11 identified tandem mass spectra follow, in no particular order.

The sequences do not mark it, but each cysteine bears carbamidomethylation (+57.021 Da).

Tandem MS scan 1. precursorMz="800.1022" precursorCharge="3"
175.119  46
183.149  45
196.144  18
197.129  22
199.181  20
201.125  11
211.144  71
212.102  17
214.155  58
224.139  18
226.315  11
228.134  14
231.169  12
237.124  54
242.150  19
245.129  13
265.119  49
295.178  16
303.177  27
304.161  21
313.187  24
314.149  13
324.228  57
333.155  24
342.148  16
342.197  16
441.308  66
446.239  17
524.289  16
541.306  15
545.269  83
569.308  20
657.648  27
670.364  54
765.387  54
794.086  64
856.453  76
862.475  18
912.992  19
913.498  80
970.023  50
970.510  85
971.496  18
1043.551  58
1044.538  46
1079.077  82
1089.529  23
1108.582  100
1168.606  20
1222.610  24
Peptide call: QLAFNLLPLLADEQGSVREER
Certainty: probable
Explained intensity: 44% | Precursor neutral mass: 2397.285 Da
Fragment matches: 175.12: y1; 304.16: y2; 1089.53: y9; 545.27: y9^2; 856.45: y15^2; 912.99: y16^2; 970.02: y17^2; 1043.55: y18^2; 1079.08: y19^2; 242.15: b2; 313.19: b3; 224.14: b2-H2O; 295.18: b3-H2O; 670.36: b6-NH3; 214.16: a2; 794.09: parent-H2O^3; 324.23: internal LLP; 333.16: internal AFN; 446.24: internal LAFN

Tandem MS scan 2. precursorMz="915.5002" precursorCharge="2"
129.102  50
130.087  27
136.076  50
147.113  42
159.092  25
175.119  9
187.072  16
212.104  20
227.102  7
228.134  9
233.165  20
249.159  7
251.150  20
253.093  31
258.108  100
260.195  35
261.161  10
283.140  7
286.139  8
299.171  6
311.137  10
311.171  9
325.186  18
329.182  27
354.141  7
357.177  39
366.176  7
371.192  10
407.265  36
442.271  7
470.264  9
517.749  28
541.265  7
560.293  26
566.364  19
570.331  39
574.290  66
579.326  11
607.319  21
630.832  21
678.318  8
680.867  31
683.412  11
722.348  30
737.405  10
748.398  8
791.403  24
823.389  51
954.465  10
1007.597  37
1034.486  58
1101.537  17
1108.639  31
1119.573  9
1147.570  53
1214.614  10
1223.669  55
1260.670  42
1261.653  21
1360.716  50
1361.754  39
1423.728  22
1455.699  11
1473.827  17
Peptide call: ADAVLHDTPNILYFIK
Certainty: probable
Explained intensity: 82% | Precursor neutral mass: 1828.986 Da
Fragment matches: 147.11: y1; 260.20: y2; 407.27: y3; 570.33: y4; 683.41: y5; 1007.60: y8; 1108.64: y9; 1223.67: y10; 1360.72: y11; 680.87: y11^2; 1473.83: y12; 737.41: y12^2; 187.07: b2; 258.11: b3; 357.18: b4; 470.26: b5; 607.32: b6; 722.35: b7; 823.39: b8; 1034.49: b10; 517.75: b10^2; 1147.57: b11; 574.29: b11^2; 1260.67: b12; 630.83: b12^2; 1423.73: b13; 129.10: y1-H2O; 130.09: y1-NH3; 329.18: a4; 579.33: a6; 1119.57: a11; 212.10: internal PN; 228.13: internal NI; 233.17: internal FI-CO; 251.15: internal LH; 253.09: internal HD; 261.16: internal FI; 286.14: internal DAV; 311.14: internal YF; 325.19: internal PNI; 354.14: internal HDT; 366.18: internal LHD; 748.40: internal PNILYF; 136.08: imm. Y

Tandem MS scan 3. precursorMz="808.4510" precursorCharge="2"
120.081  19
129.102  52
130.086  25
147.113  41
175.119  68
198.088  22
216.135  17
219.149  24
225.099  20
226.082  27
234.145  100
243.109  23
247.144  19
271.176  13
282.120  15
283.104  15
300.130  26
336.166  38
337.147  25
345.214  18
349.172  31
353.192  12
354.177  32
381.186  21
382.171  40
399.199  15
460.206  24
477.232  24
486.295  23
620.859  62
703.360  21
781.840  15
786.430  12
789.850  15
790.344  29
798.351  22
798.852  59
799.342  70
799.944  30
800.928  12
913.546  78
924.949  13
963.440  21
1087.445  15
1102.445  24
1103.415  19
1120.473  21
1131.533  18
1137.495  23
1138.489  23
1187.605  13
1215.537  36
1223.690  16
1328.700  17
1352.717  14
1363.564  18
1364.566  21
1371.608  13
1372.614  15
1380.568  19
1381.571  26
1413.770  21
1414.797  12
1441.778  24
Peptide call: VFEGNRPTNSILLR
Certainty: probable
Explained intensity: 21% | Precursor neutral mass: 1614.887 Da
Fragment matches: 175.12: y1; 913.55: y8; 620.86: y11^2; 247.14: b2; 1328.70: b12; 1441.78: b13; 271.18: y2-NH3; 1223.69: y11-NH3; 1352.72: y12-NH3; 219.15: a2; 120.08: imm. F

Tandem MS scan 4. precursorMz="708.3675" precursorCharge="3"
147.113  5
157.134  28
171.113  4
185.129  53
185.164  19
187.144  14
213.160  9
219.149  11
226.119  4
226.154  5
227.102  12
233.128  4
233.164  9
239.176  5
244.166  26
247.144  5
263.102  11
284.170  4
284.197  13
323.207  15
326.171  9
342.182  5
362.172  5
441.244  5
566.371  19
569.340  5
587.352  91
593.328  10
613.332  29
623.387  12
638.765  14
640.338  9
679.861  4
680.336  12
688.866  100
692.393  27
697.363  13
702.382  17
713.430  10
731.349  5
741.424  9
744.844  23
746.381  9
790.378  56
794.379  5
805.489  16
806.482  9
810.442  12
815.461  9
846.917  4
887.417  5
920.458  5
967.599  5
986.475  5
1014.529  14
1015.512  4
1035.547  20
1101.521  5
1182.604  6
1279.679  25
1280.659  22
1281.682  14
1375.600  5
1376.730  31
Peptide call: IAVFDSNPPFGYIDPQSKK
Certainty: secure
Explained intensity: 50% | Precursor neutral mass: 2122.081 Da
Fragment matches: 147.11: y1; 587.35: y5; 702.38: y6; 815.46: y7; 1035.55: y9; 1182.60: y10; 1279.68: y11; 640.34: y11^2; 1376.73: y12; 688.87: y12^2; 846.92: y15^2; 920.46: y16^2; 185.13: b2; 284.20: b3; 569.34: y5-H2O; 679.86: y12-H2O^2; 157.13: a2; 171.11: internal AV; 219.15: internal VF-CO; 226.12: internal PQ; 247.14: internal VF; 263.10: internal FD; 326.17: internal IDP; 342.18: internal PPF; 362.17: internal VFD; 441.24: internal PQSK

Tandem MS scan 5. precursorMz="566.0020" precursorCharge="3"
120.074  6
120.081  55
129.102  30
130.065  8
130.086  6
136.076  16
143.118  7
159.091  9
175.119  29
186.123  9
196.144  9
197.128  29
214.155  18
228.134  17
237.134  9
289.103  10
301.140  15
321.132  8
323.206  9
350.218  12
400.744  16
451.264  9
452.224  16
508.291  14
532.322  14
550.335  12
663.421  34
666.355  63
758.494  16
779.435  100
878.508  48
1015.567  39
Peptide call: QLLNVLHVITLYNR
Certainty: probable
Explained intensity: 65% | Precursor neutral mass: 1694.984 Da
Fragment matches: 175.12: y1; 452.22: y3; 666.36: y5; 779.44: y6; 878.51: y7; 1015.57: y8; 508.29: y8^2; 451.26: b4-H2O; 550.34: b5-H2O; 663.42: b6-H2O; 400.74: b7-H2O^2; 214.16: a2; 228.13: internal LN; 237.13: internal HV; 350.22: internal VLH; 136.08: imm. Y

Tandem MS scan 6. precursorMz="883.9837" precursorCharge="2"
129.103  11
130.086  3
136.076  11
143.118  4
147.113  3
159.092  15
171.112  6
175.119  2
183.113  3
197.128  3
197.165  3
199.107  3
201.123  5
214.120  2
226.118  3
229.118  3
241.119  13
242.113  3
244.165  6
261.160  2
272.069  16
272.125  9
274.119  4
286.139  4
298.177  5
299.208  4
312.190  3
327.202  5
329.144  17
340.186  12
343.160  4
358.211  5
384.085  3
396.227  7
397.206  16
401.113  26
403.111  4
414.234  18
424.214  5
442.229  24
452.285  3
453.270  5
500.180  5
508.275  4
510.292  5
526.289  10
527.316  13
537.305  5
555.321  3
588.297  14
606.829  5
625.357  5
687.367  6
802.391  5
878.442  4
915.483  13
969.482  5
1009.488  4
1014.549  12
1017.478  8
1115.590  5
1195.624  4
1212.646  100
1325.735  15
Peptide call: DGVGLLPTVLDVTENPK
Certainty: secure
Explained intensity: 64% | Precursor neutral mass: 1765.953 Da
Fragment matches: 147.11: y1; 244.17: y2; 358.21: y3; 588.30: y5; 687.37: y6; 802.39: y7; 915.48: y8; 1014.55: y9; 1115.59: y10; 1212.65: y11; 606.83: y11^2; 1325.74: y12; 272.13: b3; 329.14: b4; 442.23: b5; 555.32: b6; 129.10: y1-H2O; 130.09: y1-NH3; 1195.62: y11-NH3; 424.21: b5-H2O; 537.31: b6-H2O; 414.23: a5; 527.32: a6; 143.12: internal GL-CO; 171.11: internal GL; 183.11: internal TV-H2O; 199.11: internal PT; 201.12: internal TV; 214.12: internal GVG; 229.12: internal LD; 298.18: internal PTV; 312.19: internal LPT; 327.20: internal GVGL; 526.29: internal PTVLD; 625.36: internal PTVLDV

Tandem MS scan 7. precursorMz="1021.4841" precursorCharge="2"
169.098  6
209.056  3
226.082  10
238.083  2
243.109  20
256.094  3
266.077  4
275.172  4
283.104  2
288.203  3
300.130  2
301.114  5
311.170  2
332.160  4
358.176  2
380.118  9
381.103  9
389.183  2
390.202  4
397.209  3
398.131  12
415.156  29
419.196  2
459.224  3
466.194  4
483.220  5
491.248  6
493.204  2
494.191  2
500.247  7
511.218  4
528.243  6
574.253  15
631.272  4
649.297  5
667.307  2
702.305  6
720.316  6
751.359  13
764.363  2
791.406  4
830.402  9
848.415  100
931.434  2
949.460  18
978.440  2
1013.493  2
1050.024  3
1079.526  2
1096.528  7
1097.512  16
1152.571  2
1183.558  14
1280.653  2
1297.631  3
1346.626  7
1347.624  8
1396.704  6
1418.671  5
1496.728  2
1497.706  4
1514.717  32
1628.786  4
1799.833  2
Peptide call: NQGDLPAYSFTPPYTDGAK
Certainty: secure
Explained intensity: 75% | Precursor neutral mass: 2040.954 Da
Fragment matches: 275.17: y3; 390.20: y4; 491.25: y5; 751.36: y7; 848.42: y8; 949.46: y9; 1096.53: y10; 1183.56: y11; 1346.63: y12; 1514.72: y14; 1799.83: y17; 243.11: b2; 300.13: b3; 415.16: b4; 528.24: b5; 830.40: y8-H2O; 1497.71: y14-NH3; 226.08: b2-NH3; 283.10: b3-NH3; 398.13: b4-NH3; 511.22: b5-NH3; 500.25: a5; 169.10: internal PA; 301.11: internal QGD; 332.16: internal PAY; 358.18: internal PPY; 397.21: internal DLPA; 419.20: internal PAYS; 459.22: internal TPPY; 574.25: internal PPYTD; 631.27: internal PPYTDG; 667.31: internal PAYSFT; 1347.62: y12 iso1

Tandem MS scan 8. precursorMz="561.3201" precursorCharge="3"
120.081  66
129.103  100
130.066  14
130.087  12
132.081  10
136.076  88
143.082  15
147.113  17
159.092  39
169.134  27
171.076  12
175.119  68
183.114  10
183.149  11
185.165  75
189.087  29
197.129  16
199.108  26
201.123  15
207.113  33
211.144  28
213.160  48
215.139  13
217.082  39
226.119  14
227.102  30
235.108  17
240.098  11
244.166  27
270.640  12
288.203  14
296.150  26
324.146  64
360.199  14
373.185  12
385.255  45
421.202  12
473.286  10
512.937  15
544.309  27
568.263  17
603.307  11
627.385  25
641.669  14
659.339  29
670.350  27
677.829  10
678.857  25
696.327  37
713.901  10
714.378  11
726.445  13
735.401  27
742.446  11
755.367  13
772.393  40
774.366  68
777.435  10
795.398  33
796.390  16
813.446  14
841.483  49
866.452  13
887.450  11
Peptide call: IVIGTDNKDVIEPIR
Certainty: secure
Explained intensity: 25% | Precursor neutral mass: 1680.938 Da
Fragment matches: 175.12: y1; 288.20: y2; 385.26: y3; 627.39: y5; 726.45: y6; 678.86: y12^2; 735.40: y13^2; 213.16: b2; 841.48: b8; 670.35: y12-NH3^2; 185.17: a2

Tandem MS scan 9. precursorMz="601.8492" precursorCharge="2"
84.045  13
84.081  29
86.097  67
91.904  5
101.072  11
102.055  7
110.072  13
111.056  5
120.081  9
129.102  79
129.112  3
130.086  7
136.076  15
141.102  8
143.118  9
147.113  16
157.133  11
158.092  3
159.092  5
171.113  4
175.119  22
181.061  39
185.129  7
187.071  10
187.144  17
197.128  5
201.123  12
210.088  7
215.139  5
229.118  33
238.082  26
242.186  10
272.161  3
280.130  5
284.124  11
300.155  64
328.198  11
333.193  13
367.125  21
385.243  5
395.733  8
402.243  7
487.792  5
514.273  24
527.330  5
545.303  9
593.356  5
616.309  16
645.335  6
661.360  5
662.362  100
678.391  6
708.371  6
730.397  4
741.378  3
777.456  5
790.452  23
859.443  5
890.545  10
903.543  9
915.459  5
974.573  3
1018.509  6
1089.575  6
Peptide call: IDALKPYGGIR
Certainty: secure
Explained intensity: 52% | Precursor neutral mass: 1201.684 Da
Fragment matches: 175.12: y1; 402.24: y4; 662.36: y6; 790.45: y7; 395.73: y7^2; 903.54: y8; 974.57: y9; 487.79: y9^2; 545.30: y10^2; 229.12: b2; 300.16: b3; 158.09: y1-NH3; 328.20: y3-NH3; 645.34: y6-NH3; 201.12: a2; 272.16: a3; 143.12: internal GI-CO; 157.13: internal AL-CO; 171.11: internal GI; 185.13: internal AL; 187.07: internal DA; 242.19: internal LK; 84.08: imm. K-NH3; 86.10: imm. L/I; 129.11: imm. R; 136.08: imm. Y

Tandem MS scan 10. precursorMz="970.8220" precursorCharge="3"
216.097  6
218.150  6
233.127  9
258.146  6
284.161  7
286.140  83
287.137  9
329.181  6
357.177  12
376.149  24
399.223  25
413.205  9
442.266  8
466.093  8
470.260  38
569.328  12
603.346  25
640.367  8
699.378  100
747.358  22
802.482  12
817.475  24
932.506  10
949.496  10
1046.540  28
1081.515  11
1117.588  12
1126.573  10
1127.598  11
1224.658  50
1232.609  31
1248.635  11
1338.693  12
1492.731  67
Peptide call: DAVIAVASNFTTLDPYDANDTLSQAVAK
Certainty: probable
Explained intensity: 59% | Precursor neutral mass: 2909.444 Da
Fragment matches: 218.15: y2; 603.35: y6; 817.48: y8; 932.51: y9; 1046.54: y10; 1117.59: y11; 1232.61: y12; 1492.73: y14; 286.14: b3; 399.22: b4; 470.26: b5; 569.33: b6; 640.37: b7; 258.15: a3; 442.27: a5; 216.10: internal SQ; 287.14: internal SQA; 329.18: internal LSQ; 376.15: internal DPY

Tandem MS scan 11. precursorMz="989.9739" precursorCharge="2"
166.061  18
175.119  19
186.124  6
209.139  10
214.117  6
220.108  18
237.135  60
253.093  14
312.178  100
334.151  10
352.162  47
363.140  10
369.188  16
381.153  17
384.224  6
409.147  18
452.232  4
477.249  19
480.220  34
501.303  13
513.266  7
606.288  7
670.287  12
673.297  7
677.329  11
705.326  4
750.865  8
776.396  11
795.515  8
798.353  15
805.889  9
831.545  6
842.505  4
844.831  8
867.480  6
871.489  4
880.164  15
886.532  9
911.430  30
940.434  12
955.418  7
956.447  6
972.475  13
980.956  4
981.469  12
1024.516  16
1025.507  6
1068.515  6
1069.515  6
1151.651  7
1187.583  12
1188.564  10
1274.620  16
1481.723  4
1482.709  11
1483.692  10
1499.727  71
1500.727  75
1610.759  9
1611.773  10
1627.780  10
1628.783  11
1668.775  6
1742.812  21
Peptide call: VHDQPQSYILQNEDHR
Certainty: secure
Explained intensity: 70% | Precursor neutral mass: 1977.933 Da
Fragment matches: 175.12: y1; 312.18: y2; 670.29: y5; 798.35: y6; 911.43: y7; 1024.52: y8; 1187.58: y9; 1274.62: y10; 1499.73: y12; 1627.78: y13; 1742.81: y14; 940.43: y15^2; 237.14: b2; 352.16: b3; 480.22: b4; 705.33: b6; 955.42: b8; 1068.52: b9; 1481.72: y12-H2O; 1482.71: y12-NH3; 1610.76: y13-NH3; 805.89: y13-NH3^2; 334.15: b3-H2O; 209.14: a2; 980.96: parent-H2O^2; 981.47: parent-NH3^2; 253.09: internal HD; 381.15: internal HDQ; 1069.52: b9 iso1; 1500.73: y12 iso1; 1611.77: y13-NH3 iso1; 1628.78: y13 iso1

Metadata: The peptides result from digestion with trypsin. Fragmentation was carried out by HCD, with Q Exactive HF as the instrument.